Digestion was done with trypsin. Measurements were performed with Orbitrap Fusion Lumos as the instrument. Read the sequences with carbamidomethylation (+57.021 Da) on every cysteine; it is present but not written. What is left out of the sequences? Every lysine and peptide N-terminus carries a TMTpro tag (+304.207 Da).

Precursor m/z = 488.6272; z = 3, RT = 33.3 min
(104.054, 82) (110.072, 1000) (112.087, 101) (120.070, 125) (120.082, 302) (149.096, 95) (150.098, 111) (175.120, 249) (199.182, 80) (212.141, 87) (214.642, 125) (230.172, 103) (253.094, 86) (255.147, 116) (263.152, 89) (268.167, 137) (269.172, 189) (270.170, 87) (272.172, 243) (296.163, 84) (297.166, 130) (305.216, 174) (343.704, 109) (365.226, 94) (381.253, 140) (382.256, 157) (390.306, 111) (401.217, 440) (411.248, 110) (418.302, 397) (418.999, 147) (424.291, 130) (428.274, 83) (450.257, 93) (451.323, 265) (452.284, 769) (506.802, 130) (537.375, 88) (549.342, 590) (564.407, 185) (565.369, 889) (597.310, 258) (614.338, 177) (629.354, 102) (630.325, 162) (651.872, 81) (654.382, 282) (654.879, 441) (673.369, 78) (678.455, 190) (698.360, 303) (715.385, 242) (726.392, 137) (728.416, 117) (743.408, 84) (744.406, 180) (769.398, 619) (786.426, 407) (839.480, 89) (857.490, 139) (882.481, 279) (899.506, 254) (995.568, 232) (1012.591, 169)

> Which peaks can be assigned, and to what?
{"y1": 175.120, "y2": 272.172, "y3": 428.274, "y3^2": 214.642, "y5": 614.338, "y6": 715.385, "y7": 786.426, "y8": 899.506, "y8^2": 450.257, "y9": 1012.591, "y9^2": 506.802, "b1": 452.284, "b2": 565.369, "b3": 678.455, "y2-NH3": 255.147, "y3-NH3": 411.248, "y5-NH3": 597.310, "y6-NH3": 698.360, "y7-NH3": 769.398, "y8-NH3": 882.481, "y9-NH3": 995.568, "a1": 424.291, "a2": 537.375, "imm. R-NH3": 112.087, "imm. F": 120.082, "cleaved tag": 305.216}

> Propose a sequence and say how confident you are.
FLIATGERPR [high, 99%]

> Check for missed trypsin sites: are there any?
No.